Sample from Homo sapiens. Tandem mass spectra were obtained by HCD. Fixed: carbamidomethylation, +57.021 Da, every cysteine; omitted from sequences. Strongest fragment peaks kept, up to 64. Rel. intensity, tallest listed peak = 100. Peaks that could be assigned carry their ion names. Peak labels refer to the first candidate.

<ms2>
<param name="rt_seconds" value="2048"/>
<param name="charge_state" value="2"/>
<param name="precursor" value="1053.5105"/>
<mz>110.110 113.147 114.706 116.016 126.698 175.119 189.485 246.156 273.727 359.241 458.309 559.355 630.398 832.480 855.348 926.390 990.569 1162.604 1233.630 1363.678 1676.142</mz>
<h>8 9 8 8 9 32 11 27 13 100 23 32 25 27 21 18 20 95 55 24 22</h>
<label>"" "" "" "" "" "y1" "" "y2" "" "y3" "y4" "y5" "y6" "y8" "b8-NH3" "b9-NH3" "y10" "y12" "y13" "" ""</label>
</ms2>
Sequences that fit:
- VANNTNEEAGDGTTTATVLAR as its M+1 isotope (90%)
Molecular formula: C84H141N27O36
Monoisotopic mass: 2104.0033 Da
Protein match: 60 kDa heat shock protein, mitochondrial (HSPD1, P10809)
Residues: 101-121
Order taken from the database: V1-E8, G10-D11, G12-T13